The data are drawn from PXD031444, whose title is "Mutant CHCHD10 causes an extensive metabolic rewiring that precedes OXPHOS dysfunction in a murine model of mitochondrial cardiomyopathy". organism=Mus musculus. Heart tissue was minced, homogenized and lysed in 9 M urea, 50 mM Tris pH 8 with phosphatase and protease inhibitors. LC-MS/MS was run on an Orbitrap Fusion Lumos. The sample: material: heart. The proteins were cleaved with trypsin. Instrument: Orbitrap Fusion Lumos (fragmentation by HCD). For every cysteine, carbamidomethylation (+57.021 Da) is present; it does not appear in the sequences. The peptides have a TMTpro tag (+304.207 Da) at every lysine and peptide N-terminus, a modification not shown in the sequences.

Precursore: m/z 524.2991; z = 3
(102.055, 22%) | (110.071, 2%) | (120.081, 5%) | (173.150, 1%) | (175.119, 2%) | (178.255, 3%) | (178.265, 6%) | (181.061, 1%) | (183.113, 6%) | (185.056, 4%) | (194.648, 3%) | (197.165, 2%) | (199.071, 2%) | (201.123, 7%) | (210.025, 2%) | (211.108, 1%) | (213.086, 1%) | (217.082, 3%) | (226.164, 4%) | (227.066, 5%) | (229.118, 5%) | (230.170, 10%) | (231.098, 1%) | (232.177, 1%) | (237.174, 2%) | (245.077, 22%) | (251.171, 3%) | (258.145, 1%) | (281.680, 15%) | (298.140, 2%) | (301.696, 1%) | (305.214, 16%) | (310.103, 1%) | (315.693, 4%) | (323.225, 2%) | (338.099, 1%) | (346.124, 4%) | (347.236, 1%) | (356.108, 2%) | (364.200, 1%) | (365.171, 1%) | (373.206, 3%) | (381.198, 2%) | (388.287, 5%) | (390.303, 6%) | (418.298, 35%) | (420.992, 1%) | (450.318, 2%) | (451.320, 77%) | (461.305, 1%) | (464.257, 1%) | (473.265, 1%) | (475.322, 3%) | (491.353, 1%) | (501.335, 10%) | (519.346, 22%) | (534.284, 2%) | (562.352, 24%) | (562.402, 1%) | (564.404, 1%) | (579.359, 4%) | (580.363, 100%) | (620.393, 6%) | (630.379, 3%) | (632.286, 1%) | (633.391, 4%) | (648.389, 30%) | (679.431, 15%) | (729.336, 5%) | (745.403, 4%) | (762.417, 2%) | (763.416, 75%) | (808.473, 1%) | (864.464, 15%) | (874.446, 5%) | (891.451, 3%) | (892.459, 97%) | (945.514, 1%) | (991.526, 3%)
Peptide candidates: {"LTEDEVEK": "very strong"}
Calculated mass: 1569.8747 Da
Error: +0.5 ppm
Matched intensity: 84%
Cleavages seen: 7 of 7
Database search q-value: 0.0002
Species: Mus musculus
Order not shown by the fragments: none
Fragment assignments: 451.320 = y1, 226.164 = y1(2+), 580.363 = y2, 679.431 = y3, 808.473 = y4, 418.298 = b1, 519.346 = b2, 648.389 = b3, 763.416 = b4, 892.459 = b5, 991.526 = b6, 562.352 = y2-H2O, 281.680 = y2-H2O(2+), 501.335 = b2-H2O, 630.379 = b3-H2O, 745.403 = b4-H2O, 874.446 = b5-H2O, 390.303 = a1, 491.353 = a2, 620.393 = a3, 864.464 = a5, 201.123 = internal EV-CO, 211.108 = internal EV-H2O, 213.086 = internal TE-H2O, 217.082 = internal ED-CO, 227.066 = internal ED-H2O, 229.118 = internal EV, 231.098 = internal TE, 245.077 = internal ED, 346.124 = internal TED, 102.055 = imm E, 305.214 = cleaved tag